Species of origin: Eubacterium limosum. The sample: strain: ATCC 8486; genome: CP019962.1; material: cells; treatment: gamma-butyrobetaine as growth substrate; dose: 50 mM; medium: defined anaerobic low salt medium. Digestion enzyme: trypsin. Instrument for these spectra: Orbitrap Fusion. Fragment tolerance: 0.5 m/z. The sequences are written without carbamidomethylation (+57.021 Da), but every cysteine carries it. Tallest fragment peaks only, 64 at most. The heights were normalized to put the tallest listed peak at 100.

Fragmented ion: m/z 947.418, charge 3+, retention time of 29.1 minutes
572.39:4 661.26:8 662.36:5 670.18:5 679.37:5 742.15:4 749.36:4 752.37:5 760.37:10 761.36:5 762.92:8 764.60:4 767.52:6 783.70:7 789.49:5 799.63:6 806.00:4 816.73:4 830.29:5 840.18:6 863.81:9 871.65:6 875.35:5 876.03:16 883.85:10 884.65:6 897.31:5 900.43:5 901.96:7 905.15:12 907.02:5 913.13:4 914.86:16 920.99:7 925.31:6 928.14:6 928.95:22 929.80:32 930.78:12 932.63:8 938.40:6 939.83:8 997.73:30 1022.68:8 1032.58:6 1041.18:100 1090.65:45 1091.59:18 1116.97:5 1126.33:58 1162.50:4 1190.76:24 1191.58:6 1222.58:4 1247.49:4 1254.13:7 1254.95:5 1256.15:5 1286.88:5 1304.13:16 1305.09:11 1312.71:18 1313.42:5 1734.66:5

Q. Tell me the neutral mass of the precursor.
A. By the relation M = (m/z − 1.00728) × 3, M is 2839.232 Da.

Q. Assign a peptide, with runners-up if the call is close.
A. {"DTDEEAVSDAEIIEEEETKDKDDSK": 0.99}

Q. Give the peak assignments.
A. 840.18 = y14^2+, 997.73 = y17^2+, 1041.18 = y18^2+, 1090.65 = y19^2+, 1126.33 = y20^2+, 1190.76 = y21^2+, 1312.71 = y23^2+, 661.26 = b6, 760.37 = b7, 1162.50 = b11, 1304.13 = b23^2+, 863.81 = b23-18^3+, 761.36 = b7 M+1

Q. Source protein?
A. Uncharacterized protein (PTZ04_12255, A0ABT5UQ25), residues 117 to 141; number of other genes with the same peptide: 2.

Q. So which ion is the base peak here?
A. The peak at m/z 1041.18 is assigned to y18^2+, which represents the last 18 residues (SDAEIIEEEETKDKDDSK), charge 2+.